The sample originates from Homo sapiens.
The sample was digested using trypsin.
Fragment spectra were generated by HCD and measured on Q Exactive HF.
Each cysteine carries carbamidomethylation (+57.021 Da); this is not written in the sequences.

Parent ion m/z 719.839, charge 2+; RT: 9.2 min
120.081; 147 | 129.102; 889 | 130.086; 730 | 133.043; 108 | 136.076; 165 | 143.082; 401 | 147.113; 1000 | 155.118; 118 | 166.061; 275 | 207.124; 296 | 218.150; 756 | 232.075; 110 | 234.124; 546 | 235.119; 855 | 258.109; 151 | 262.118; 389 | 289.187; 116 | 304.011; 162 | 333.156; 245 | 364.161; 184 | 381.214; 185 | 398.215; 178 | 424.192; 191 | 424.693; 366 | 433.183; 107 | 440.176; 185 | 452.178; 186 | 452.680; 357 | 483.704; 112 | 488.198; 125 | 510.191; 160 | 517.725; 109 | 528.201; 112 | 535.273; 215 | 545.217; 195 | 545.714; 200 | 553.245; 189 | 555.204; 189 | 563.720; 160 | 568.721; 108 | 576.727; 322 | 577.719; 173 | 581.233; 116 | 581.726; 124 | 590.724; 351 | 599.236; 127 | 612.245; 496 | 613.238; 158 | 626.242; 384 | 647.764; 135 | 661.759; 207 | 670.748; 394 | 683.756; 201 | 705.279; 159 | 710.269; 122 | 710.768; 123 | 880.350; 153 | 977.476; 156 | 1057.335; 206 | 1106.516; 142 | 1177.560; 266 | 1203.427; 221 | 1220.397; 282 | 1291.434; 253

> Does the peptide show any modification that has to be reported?
Nope.

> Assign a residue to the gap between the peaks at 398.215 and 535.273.
Gap of 137.058 observed, consistent with residue mass 137.059 for histidine (H).

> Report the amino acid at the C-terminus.
Lysine, K.

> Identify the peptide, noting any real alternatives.
NFAEEEAIHHNK
Conf.: 99%

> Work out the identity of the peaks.
147.113 = y1, 129.102 = y1-H2O, 130.086 = y1-NH3, 234.124 = a2, 262.118 = b2, 1177.560 = y10, 333.156 = b3, 535.273 = y4, 398.215 = y3, 977.476 = y8, 120.081 = imm. F, 1106.516 = y9

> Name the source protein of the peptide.
L-lactate dehydrogenase A-like 6A (LDHAL6A, Q6ZMR3), residues 11 to 22.

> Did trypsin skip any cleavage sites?
Missed sites: 0.

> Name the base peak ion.
At m/z 147.113: y1, corresponding to the last residue (K), charge 1+.